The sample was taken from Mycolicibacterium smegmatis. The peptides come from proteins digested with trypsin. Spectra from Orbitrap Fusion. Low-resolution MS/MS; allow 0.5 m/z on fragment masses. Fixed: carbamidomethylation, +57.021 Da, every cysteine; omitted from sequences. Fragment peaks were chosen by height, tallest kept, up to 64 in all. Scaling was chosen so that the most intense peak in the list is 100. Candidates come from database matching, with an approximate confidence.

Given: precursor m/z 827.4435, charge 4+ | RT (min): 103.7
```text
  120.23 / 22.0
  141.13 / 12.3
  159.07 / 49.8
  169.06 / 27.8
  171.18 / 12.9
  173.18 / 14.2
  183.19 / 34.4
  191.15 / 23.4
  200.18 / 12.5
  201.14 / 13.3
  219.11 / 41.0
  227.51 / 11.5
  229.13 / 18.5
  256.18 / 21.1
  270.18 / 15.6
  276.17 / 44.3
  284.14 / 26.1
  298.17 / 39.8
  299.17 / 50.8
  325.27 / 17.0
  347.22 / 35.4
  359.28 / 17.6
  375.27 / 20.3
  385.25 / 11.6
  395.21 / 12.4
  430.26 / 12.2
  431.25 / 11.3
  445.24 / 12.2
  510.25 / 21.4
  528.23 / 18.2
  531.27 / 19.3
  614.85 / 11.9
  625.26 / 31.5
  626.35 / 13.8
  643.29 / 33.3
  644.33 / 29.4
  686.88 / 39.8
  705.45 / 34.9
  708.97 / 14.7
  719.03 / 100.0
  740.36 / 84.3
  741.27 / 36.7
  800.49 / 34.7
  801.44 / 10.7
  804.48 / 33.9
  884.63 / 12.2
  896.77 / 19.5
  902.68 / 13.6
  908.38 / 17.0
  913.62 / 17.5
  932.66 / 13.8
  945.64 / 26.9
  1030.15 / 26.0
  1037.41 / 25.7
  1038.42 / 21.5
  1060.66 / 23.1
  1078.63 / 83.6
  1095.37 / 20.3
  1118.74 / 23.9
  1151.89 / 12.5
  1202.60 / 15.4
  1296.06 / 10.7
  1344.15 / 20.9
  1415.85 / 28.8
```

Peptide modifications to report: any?
No modifications to list.

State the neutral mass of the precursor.
The calculation (m/z − 1.00728) × 4 returns 3305.745 Da.

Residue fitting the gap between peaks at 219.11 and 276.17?
A residue mass of 57.02, that of glycine (G), matches the observed gap of 57.06.

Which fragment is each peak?
* 359.28 = y_3 +PSR
* 430.26 = y_4 +A
* 531.27 = y_5 +T
* 800.49 = y_8 +GVL
* 913.62 = y_9 +I
* 1060.66 = y_10 +F
* 902.68 = y_16++
* 1095.37 = y_20++
* 1151.89 = y_21++ +L
* 1202.60 = y_22++ +T
* 1344.15 = y_25++ +PGE
* 219.11 = b_2 +FA
* 276.17 = b_3 +G
* 375.27 = b_4 +V
* 1118.74 = b_11
* 201.14 = b_2-H2O
* 191.15 = a_2
* 347.22 = a_4
* 159.07 = immonium W
* 801.44 = y_8 iso1

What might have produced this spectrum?
1) FAGVVFPGETLSANIWKEDGKFIGVLTAPSR | near certain, 99%

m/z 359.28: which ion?
It is y_3 at m/z 359.28: the last 3 residues (PSR), charge 1+.

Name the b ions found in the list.
b2, b3, b4 and b11.

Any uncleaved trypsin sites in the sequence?
Cleavage was missed after K17 and K21, for a total of 2.